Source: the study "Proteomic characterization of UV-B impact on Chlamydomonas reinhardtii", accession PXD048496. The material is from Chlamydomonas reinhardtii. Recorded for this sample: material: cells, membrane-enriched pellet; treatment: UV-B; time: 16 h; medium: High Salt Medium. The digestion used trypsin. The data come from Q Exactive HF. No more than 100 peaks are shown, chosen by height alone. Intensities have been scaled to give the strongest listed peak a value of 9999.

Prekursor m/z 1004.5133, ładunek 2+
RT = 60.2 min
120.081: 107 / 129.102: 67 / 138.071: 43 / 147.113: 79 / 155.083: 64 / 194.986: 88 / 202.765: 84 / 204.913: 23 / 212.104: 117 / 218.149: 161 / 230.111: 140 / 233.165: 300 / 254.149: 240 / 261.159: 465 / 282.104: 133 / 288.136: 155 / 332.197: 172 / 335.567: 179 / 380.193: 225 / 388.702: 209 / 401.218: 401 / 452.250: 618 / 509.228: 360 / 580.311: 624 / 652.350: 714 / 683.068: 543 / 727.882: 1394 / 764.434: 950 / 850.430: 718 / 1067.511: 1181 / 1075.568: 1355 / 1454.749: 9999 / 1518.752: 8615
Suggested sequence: LFASAPGPQEM(+15.99)VLAQSFAK (high)
Molecular formula: C91H142N22O27S
Precursor error: -0.7 ppm
Share of listed intensity explained: 42%
Bond coverage: 8 of 18
Precursor neutral mass: 2007.012 Da
Residues whose order the peaks leave open: L1-F2, S4-A5, P6-V12, L13-A14, S16-F17
Fragment assignments: 120.081: Imm-F, 129.102: y1-H2O, 147.113: y1, 155.083: int PG, 218.149: y2, 233.165: a2, 261.159: b2, 332.197: b3, 380.193: int PGPQ, 401.218: b4-H2O, 452.250: y4, 580.311: y5, 764.434: y7, 1518.752: y14